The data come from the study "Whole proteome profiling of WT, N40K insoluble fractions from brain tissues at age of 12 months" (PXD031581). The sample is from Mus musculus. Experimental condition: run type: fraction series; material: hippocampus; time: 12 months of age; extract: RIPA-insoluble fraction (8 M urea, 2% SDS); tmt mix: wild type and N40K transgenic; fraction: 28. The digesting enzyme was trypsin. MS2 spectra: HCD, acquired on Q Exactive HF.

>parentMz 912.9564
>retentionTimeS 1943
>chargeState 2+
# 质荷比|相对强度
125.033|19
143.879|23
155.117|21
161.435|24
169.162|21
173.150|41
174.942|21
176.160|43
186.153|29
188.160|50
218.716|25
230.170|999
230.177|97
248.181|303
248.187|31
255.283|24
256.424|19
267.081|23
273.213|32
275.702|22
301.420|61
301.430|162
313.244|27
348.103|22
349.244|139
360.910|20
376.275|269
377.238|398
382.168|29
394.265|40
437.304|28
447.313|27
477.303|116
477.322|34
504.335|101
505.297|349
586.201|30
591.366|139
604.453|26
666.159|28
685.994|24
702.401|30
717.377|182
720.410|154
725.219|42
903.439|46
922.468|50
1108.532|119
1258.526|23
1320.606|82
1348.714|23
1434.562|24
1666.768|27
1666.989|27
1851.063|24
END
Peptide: [+229.1629]-FQPDGESDESGAK[+229.1629], 99%
Theoretical neutral mass: 1823.8943 Da | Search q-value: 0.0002 | Organism: Mus musculus | Observed mass: 1823.898 Da | Stretches of unproven order: P3-D4, G5-E6, S7-D8
Ion assignments:
- 376.275: y_1
- 447.313: y_2
- 504.335: y_3
- 591.366: y_4
- 720.410: y_5
- 922.468: y_7
- 1108.532: y_9
- 1320.606: y_11
- 377.238: b_1
- 505.297: b_2
- 717.377: b_4
- 903.439: b_6
- 702.401: y_5-H2O
- 349.244: a_1
- 477.303: a_2
- 230.170: tag ion